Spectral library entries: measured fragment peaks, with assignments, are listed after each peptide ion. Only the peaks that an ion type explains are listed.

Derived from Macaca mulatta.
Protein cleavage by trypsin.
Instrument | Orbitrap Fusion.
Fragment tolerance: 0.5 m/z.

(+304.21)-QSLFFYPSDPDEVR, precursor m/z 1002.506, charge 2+
[1829.88, 3%] (b13)
[1731.78, 1%] (b12 isotope)
[1730.81, 4%] (b12)
[1601.81, 5%] (b11)
[1572.74, 3%] (y13 isotope)
[1571.72, 7%] (y13)
[1485.66, 1%] (y12 isotope)
[1484.64, 4%] (y12)
[1390.60, 30%] (b9 isotope)
[1389.66, 82%] (b9)
[1371.62, 12%] (y11)
[1225.51, 3%] (y10 isotope)
[1224.52, 7%] (y10)
[1090.57, 38%] (b6)
[1078.53, 2%] (y9 isotope)
[1077.53, 11%] (y9)
[1062.61, 5%] (a6)
[928.49, 4%] (b5 isotope)
[927.48, 20%] (b5)
[914.37, 26%] (y8)
[781.46, 5%] (b4 isotope)
[780.47, 16%] (b4)
[752.46, 2%] (a4)
[634.34, 1%] (b3 isotope)
[633.37, 8%] (b3)
[615.31, 100%] (y5)
[520.37, 4%] (b2)
[433.18, 3%] (b1)
[403.18, 8%] (y3)
Estimated confidence: almost certain, 99%

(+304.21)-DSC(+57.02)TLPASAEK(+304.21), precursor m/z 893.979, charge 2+
[1368.69, 8%] (y10 isotope)
[1367.68, 25%] (y10)
[1337.59, 6%] (b10 isotope)
[1336.62, 18%] (b10)
[1281.62, 2%] (y9 isotope)
[1280.64, 4%] (y9)
[1208.57, 2%] (b9 isotope)
[1207.58, 6%] (b9)
[1190.51, 1%] (b9-H2O isotope)
[1189.54, 3%] (b9-H2O)
[1137.53, 2%] (b8 isotope)
[1136.55, 7%] (b8)
[1121.56, 2%] (y8 isotope)
[1120.58, 7%] (y8)
[1119.55, 1%] (b8-H2O isotope)
[1118.54, 2%] (b8-H2O)
[1050.47, 3%] (b7 isotope)
[1049.47, 12%] (b7)
[1020.62, 3%] (y7 isotope)
[1019.54, 11%] (y7)
[978.44, 2%] (b6)
[907.50, 25%] (y6 isotope)
[906.52, 100%] (y6)
[884.99, 9%] (precursor-H2O++)
[882.43, 11%] (b5 isotope)
[881.43, 49%] (b5)
[864.51, 5%] (b5-H2O isotope)
[863.42, 21%] (b5-H2O)
[853.44, 14%] (a5)
[810.49, 1%] (y5 isotope)
[809.42, 7%] (y5)
[769.34, 4%] (b4 isotope)
[768.33, 22%] (b4)
[751.30, 2%] (b4-H2O isotope)
[750.35, 7%] (b4-H2O)
[740.35, 3%] (a4)
[739.38, 3%] (y4 isotope)
[738.40, 18%] (y4)
[720.40, 2%] (y4-H2O)
[667.29, 7%] (b3)
[652.39, 1%] (y3 isotope)
[651.43, 11%] (y3)
[581.32, 2%] (y2 isotope)
[580.35, 11%] (y2)
[507.29, 3%] (b2)
[452.24, 2%] (y1 isotope)
[451.33, 14%] (y1)
[421.16, 1%] (b1 isotope)
[420.25, 13%] (b1)
Estimated confidence: almost certain, 99%

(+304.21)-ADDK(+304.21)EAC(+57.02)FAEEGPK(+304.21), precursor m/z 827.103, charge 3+
[994.99, 41%] (y12++)
[966.43, 91%] (b12++)
[937.46, 45%] (y11++)
[934.45, 11%] (y6)
[917.53, 13%] (y6-NH3)
[873.40, 100%] (b10++)
[863.48, 18%] (y5)
[808.86, 48%] (b9++)
[773.35, 40%] (b8++)
[735.42, 11%] (y4 isotope)
[734.37, 64%] (y4)
[716.39, 20%] (y4-H2O)
[699.79, 19%] (b7++)
[605.35, 94%] (y3)
[584.26, 16%] (b5++)
[548.32, 58%] (y2)
[519.86, 11%] (b4++)
[491.24, 20%] (b2)
[451.27, 45%] (y1)
Estimated confidence: almost certain, 99%

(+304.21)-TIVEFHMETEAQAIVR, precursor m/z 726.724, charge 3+
[1147.62, 46%] (y10)
[1017.48, 32%] (y9 isotope)
[1016.45, 90%] (y9)
[895.52, 23%] (b5 isotope)
[894.41, 100%] (b5)
[887.44, 73%] (y8)
[860.85, 28%] (b12++)
[748.27, 20%] (b4 isotope)
[747.40, 98%] (b4)
[716.35, 74%] (y12++)
[696.85, 22%] (b9++)
[657.41, 33%] (y6)
[646.20, 41%] (b8++)
[516.34, 73%] (b6++)
Estimated confidence: almost certain, 99%

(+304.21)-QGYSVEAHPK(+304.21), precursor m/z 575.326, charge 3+
[1176.58, 2%] (b8)
[1040.58, 16%] (b7 isotope)
[1039.56, 31%] (b7)
[969.39, 6%] (b6 isotope)
[968.48, 16%] (b6)
[840.46, 2%] (b5 isotope)
[839.46, 3%] (b5)
[740.28, 5%] (b4)
[722.34, 4%] (b4-H2O)
[686.39, 1%] (y3 isotope)
[685.36, 5%] (y3)
[654.28, 1%] (b3 isotope)
[653.33, 5%] (b3)
[588.79, 20%] (b8++)
[549.27, 23%] (y2 isotope)
[548.38, 100%] (y2)
[451.25, 6%] (y1)
[411.19, 6%] (b5-H2O++)
[378.71, 5%] (y4++)
[343.18, 3%] (y3++)
Estimated confidence: almost certain, 99%